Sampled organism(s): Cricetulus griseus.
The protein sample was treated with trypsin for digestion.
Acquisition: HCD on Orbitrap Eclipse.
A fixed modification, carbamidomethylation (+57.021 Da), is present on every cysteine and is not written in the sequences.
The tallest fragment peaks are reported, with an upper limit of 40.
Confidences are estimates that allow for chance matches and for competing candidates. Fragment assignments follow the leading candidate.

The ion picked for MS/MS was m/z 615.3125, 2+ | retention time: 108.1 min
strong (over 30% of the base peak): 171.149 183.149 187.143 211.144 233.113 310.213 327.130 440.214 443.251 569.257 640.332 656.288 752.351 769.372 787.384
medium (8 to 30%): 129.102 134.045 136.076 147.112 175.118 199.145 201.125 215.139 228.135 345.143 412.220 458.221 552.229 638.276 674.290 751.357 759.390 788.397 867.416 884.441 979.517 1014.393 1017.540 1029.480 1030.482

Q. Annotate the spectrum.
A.
y1: 134.045
y2: 233.113
y4: 443.251
b3: 345.143
b4: 458.221
b6: 674.290
b7: 787.384
b8: 884.441
b3-H2O: 327.130
b4-H2O: 440.214
b5-H2O: 569.257
b6-H2O: 656.288
b7-H2O: 769.372
b8-NH3: 867.416
b9-H2O: 979.517
a7: 759.390
LP-CO internal: 183.149
SL internal: 201.125
LP internal: 211.144
NL internal: 228.135
PLV internal: 310.213

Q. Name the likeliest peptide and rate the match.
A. ETNLESLPLVD
How sure: 0.99
Not ruled out: none found

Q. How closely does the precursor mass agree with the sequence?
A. The error is -6.7 ppm, given a calculated m/z of 615.3166.